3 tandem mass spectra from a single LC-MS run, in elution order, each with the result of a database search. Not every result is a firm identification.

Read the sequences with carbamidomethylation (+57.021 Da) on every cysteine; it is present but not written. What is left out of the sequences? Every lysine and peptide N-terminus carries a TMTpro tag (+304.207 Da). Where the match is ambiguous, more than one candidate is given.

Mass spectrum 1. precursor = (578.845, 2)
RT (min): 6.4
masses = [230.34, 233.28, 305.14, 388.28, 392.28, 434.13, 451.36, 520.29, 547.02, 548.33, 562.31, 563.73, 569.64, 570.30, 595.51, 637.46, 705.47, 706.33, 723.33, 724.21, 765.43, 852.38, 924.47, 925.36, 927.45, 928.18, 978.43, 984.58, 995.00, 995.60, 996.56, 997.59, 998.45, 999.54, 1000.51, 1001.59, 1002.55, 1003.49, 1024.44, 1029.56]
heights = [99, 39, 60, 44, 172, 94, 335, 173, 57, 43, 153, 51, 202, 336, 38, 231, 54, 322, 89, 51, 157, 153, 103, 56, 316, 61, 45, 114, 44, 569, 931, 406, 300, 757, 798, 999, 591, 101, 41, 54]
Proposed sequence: no reliable match

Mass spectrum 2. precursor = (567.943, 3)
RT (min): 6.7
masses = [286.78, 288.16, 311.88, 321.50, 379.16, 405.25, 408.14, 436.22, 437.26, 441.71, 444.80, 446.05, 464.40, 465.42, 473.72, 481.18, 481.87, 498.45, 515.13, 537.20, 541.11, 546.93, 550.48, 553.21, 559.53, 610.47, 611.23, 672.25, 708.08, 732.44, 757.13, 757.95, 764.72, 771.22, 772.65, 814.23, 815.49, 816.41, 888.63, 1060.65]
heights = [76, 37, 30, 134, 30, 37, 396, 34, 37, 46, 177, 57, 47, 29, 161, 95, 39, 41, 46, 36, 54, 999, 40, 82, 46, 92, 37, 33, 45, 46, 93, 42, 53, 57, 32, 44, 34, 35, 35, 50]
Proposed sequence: HEAGDMM(ox)GGHAIR (85%); or HEAGDM(ox)MGGHAIR (15%)
These differ only in where the modification sits.
Mods: oxidation on M7
Elemental formula: C63[13C]7H113N21[15N]2O22S2
Theoretical neutral mass: 1700.8047 Da
Fragment matches (best match):
288.16: y2
321.50: b3^2
379.16: y7^2
408.14: b5^2
444.80: y8^2
473.72: b6^2
546.93: b7^2
553.21: y5
610.47: y6
672.25: b10^2
757.13: y7
757.95: y7 isotope
814.23: b5

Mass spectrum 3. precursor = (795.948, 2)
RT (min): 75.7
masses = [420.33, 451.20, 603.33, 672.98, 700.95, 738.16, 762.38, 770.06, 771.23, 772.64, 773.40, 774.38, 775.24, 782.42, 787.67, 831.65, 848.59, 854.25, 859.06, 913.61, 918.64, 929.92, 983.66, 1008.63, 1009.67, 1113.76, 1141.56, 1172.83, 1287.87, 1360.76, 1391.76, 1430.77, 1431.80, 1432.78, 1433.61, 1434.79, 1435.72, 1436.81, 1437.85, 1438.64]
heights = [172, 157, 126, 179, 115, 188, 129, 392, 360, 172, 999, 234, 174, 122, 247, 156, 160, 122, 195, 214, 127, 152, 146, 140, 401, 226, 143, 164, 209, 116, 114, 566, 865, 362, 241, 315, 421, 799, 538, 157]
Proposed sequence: unassigned

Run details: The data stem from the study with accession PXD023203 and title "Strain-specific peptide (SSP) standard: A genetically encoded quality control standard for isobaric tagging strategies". Species sampled: Mus musculus. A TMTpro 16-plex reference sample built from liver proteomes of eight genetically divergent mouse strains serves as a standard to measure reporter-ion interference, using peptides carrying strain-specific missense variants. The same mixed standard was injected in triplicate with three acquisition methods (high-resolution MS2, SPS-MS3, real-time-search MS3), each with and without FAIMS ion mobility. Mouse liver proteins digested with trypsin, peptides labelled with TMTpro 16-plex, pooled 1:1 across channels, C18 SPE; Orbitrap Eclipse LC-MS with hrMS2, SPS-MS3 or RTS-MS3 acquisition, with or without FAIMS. The sample: material: liver; mixed channels: liver from 8 mouse strains (129S1/SvImJ, A/J, C57BL/6J, CAST/EiJ, NOD/ShiLtJ, NZO/HlLtJ, PWK/PhJ, WSB/EiJ). The enzyme used for digestion was trypsin. MS/MS on Orbitrap Eclipse, fragmentation by CID. MS2 resolution: low (0.5 m/z tolerance).